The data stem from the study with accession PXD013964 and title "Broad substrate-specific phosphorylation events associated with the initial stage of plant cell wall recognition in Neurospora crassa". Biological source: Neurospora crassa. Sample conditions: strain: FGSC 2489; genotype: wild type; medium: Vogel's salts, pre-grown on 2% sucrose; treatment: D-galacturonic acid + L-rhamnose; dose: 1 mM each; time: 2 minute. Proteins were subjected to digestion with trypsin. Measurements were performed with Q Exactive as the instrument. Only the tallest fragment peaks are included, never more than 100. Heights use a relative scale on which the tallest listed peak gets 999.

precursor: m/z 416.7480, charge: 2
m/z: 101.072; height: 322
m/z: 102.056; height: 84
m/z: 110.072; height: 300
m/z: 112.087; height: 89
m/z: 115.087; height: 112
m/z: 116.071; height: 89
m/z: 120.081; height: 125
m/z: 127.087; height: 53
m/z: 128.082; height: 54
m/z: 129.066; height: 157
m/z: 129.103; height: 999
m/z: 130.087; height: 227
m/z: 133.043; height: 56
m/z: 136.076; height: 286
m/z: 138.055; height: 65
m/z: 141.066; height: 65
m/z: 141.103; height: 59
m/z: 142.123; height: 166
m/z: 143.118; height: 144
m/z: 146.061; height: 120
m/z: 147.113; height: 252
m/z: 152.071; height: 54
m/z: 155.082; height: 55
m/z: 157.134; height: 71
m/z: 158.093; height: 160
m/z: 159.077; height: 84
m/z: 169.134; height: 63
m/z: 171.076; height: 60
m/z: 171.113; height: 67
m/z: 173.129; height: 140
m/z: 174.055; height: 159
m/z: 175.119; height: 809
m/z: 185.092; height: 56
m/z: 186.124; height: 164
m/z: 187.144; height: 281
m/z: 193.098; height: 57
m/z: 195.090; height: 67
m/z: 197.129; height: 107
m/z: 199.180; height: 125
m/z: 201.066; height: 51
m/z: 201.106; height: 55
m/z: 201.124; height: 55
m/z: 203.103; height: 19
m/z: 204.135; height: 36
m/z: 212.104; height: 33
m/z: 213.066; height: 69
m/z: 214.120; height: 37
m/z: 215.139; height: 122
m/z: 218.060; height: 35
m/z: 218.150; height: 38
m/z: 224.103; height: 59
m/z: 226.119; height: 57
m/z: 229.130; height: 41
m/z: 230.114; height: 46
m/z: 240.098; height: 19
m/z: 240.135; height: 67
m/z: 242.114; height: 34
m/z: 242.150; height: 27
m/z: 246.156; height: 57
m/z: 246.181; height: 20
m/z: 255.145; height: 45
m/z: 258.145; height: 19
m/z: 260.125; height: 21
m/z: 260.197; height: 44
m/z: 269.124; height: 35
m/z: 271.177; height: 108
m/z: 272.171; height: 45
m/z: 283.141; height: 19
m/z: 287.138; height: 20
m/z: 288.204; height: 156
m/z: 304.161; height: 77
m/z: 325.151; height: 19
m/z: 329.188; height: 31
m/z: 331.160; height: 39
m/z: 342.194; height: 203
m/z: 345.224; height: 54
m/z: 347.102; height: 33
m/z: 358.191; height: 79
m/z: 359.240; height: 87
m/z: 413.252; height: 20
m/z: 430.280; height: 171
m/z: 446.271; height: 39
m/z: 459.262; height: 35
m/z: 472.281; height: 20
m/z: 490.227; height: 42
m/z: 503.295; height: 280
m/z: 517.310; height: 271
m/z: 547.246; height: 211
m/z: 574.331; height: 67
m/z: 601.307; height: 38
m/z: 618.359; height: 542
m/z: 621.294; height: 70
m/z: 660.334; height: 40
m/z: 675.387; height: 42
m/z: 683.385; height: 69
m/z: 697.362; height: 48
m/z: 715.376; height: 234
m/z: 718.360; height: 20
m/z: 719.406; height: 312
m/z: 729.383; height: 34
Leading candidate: ITTSAALR (99%)
PTMs: none | Elemental formula: C35H65N11O12 | Calculated mass: 831.4814 Da | Bonds covered: 7 of 7 | From protein: Arf GTPase-activating protein (NCU08811, Q7S8S4) | Location: 221-228 | Precursor neutral mass: 831.481 Da | Order taken from the database: none
Assignments:
R-17 immonium: 112.087
y1-17: 158.093
y1: 175.119
a2: 187.144
b2-18: 197.129
internal-SAA-18: 212.104
b2: 215.139
internal-SAA: 230.114
internal-TSA-18: 242.114
internal-TSA: 260.125
y2-17: 271.177
y2: 288.204
internal-TSAA: 331.160
y3: 359.240
y4-17: 413.252
y4: 430.280
y5: 517.310
y6: 618.359
y7: 719.406